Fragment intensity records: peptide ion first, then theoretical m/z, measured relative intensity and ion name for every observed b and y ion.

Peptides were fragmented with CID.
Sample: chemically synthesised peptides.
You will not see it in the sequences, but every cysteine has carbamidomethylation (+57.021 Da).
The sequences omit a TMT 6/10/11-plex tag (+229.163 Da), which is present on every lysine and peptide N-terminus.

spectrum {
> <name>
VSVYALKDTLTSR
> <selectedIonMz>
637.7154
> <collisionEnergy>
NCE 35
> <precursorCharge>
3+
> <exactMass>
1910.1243
ProductMz      INTENSITY %    Ion
============================================
262.151        1              y2
329.239        13             b1
346.682        4              y6++
363.199        2              y3
416.271        9              b2
476.283        3              y4
515.339        12             b3
525.311        5              y7++
577.330        81             y5
581.853        9              y8++
610.394        29             b7++
617.372        10             y9++
667.908        100            b8++
678.402        13             b4
692.357        10             y6
698.904        10             y10++
718.432        15             b9++
748.438        10             y11++
749.440        16             b5
774.974        29             b10++
791.954        69             y12++
825.498        15             b11++
862.524        6              b6
869.014        30             b12++
1049.615       3              y7
1162.699       2              y8
1233.736       1              y9
}

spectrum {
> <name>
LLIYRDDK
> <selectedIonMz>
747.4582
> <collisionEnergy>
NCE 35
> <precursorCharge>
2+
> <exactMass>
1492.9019
ProductMz      INTENSITY %    Ion
============================================
343.254        10             b1
376.276        100            y1
456.338        16             b2
463.251        1              y5++
491.303        42             y2
502.311        6              b6++
519.793        2              y6++
559.824        45             b7++
569.422        18             b3
576.335        3              y7++
606.330        11             y3
732.486        7              b4
}

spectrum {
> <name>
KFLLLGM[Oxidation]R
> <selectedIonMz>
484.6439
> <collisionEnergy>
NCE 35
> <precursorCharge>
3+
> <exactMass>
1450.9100
ProductMz      INTENSITY %    Ion
============================================
175.119        13             y1
246.634        2              y4++
294.218        22             b1++
303.176        2              y5++
367.752        37             b2++
379.176        9              y3
424.294        100            b3++
433.252        73             y7++
492.260        9              y4
537.378        61             b5++
565.889        77             b6++
587.428        8              b1
605.344        17             y5
639.406        27             b7++
718.428        6              y6
865.496        5              y7
}

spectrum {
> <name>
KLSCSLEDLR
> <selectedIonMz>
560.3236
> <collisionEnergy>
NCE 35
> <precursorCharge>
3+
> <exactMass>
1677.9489
ProductMz      INTENSITY %    Ion
============================================
175.119        2              y1
288.203        74             y2
638.870        4              b7++
696.384        100            b8++
752.926        2              b9++
}

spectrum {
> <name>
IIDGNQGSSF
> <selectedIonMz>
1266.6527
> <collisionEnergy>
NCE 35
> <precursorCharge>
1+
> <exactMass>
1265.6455
ProductMz      INTENSITY %    Ion
============================================
456.338        14             b2
571.365        100            b3
628.387        6              b4
696.295        2              y7
742.430        22             b5
870.488        36             b6
924.406        7              y9
927.510        19             b7
1014.542       33             b8
1101.574       37             b9
}

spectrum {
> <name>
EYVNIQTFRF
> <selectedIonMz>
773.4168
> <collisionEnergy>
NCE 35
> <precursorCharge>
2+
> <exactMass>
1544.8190
ProductMz      INTENSITY %    Ion
============================================
322.187        6              y2
359.213        50             b1
469.256        10             y3
512.782        1              y8++
522.276        71             b2
570.303        14             y4
594.314        4              y9++
621.345        47             b3
690.877        100            b9++
698.362        24             y5
735.387        84             b4
811.446        19             y6
848.472        68             b5
925.489        53             y7
976.530        62             b6
1024.557       45             y8
1077.578       26             b7
1187.621       81             y9
1224.646       8              b8
}